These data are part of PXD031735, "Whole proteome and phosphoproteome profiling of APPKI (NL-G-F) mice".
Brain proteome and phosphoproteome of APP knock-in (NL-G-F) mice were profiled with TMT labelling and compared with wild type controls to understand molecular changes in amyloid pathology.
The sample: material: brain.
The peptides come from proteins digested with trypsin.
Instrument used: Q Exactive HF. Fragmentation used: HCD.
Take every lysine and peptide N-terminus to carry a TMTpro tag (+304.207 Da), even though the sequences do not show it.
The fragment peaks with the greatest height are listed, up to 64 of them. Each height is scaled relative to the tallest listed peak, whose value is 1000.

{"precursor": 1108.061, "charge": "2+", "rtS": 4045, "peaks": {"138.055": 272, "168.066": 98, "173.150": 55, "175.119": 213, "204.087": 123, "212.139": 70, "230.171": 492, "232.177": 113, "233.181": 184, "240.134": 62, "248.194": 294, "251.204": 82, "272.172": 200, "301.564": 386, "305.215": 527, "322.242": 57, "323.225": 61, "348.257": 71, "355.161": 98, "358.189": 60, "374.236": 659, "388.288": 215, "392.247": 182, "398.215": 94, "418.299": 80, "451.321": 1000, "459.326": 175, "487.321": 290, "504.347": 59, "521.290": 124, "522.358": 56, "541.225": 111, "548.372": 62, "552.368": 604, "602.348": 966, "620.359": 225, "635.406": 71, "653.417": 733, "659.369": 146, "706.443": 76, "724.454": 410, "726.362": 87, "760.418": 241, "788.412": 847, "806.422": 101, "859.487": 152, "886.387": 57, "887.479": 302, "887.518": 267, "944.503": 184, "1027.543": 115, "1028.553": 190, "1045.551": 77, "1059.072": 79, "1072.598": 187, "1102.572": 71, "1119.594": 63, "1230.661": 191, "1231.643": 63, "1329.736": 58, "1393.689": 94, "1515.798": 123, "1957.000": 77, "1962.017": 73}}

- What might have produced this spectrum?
  S(+79.97)LDGEVGTGQYATTK
Conf.: near certain
Not ruled out: n/a

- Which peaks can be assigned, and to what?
  305.22 tag ion, 451.32 y1, 487.32 b2-H3PO4, 552.37 y2, 602.35 b3-H3PO4, 635.41 y3-H2O, 653.42 y3, 659.37 b4-H3PO4, 706.44 y4-H2O, 724.45 y4, 788.41 b5-H3PO4, 886.39 b5, 887.48 b6-H3PO4, 887.52 y5, 944.50 b7-H3PO4, 1045.55 b8-H3PO4, 1059.07 precursor-H3PO4^2+, 1072.60 y7, 1102.57 b9-H3PO4, 1230.66 y9, 1329.74 y10, 1393.69 b11-H3PO4, 1515.80 y12

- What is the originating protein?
  Isoform 7 of Band 4.1-like protein 3 (Epb41l3, Q9WV92-7), residues 451 to 465; it is shared, with other genes numbering 1.

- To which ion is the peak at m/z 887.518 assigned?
  The peak at m/z 887.518 is y5: the last 5 residues (YATTK), charge 1+.

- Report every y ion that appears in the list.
  y1, y2, y3, y4, y5, y7, y9, y10 and y12.

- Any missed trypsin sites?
  None.